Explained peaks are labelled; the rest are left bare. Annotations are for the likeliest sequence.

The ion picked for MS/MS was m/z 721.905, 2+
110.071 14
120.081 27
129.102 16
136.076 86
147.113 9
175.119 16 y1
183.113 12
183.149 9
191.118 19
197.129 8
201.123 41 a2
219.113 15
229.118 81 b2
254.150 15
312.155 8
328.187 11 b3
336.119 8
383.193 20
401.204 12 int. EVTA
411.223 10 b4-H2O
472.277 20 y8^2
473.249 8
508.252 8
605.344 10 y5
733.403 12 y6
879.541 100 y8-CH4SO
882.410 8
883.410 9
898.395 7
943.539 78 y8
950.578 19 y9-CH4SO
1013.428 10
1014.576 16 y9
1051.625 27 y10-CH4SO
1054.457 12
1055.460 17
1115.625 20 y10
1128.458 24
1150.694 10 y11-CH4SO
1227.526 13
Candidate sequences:
- VEVTAPLQGM(ox)ILR, probability 99%
Mods: oxidation on M10; Calculated mass: 1441.7963 Da; Measured neutral mass: 1441.795 Da; Order not shown by the fragments: V1-E2, P6-L7, G9-L12

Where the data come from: Proteolysis was carried out with trypsin. Fragmentation: HCD; instrument: Orbitrap Exploris 480.